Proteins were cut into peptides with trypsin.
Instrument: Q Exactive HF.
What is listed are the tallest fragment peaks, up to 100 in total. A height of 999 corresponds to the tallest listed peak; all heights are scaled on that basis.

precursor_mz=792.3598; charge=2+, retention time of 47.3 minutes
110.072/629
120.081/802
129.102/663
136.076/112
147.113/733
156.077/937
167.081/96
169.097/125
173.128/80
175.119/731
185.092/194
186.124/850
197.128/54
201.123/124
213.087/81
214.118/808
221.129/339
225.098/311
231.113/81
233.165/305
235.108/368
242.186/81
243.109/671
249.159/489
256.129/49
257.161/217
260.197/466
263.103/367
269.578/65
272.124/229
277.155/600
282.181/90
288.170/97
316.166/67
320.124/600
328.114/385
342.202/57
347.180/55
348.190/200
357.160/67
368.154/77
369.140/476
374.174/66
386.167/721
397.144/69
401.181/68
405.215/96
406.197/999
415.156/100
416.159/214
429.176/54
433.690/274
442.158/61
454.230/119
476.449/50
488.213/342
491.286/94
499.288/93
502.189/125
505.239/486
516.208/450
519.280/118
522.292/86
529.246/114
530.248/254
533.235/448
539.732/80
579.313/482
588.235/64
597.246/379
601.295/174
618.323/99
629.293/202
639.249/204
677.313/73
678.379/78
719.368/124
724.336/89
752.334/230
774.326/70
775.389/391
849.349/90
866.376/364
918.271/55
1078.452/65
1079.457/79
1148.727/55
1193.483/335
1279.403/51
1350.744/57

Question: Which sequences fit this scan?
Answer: DDRDHINPDDLMK, very high, 98%

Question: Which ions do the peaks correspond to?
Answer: immonium H = 110.072, y1-H2O = 129.102, y1 = 147.113, b6-NH3++ = 368.154, b7++ = 433.690, b4 = 502.189, b9++ = 539.732, b10-H2O++ = 588.235, b10++ = 597.246, b5 = 639.249, a6 = 724.336, b6 = 752.334, b7-NH3 = 849.349, b7 = 866.376, b9 = 1078.452, b9 isotope = 1079.457, b10 = 1193.483

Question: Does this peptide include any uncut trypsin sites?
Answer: The number of missed sites is 1: after R3.

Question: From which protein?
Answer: 26S proteasome subunit RPT4 (RPT4, P53549), residues 405 to 417.

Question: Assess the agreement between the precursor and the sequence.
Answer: +0.3 ppm, based on a calculated m/z of 792.3596.

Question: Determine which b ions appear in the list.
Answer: b4, b5, b6, b7, b9 and b10.